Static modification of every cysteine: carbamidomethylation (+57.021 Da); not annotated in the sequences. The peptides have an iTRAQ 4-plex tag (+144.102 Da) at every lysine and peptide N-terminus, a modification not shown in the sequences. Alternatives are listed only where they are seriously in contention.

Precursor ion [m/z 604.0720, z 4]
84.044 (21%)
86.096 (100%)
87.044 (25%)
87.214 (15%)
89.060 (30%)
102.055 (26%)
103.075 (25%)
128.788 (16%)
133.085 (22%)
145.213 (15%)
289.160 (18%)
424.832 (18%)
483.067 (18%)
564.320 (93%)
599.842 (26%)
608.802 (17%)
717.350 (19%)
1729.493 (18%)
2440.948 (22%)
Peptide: RTPMGIVLDALEQQEEGINR
Confidence: uncertain, 60%
Neutral mass: 2412.259 Da
Ion assignments: 289.160: y2, 717.350: y6, 564.320: b9²⁺, 599.842: b10²⁺, 84.044: Imm-E-H2O, 86.096: Imm-L/I, 102.055: Imm-E

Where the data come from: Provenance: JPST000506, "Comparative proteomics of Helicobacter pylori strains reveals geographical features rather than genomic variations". Recorded for this sample: organism: Helicobacter pylori. Protease: trypsin.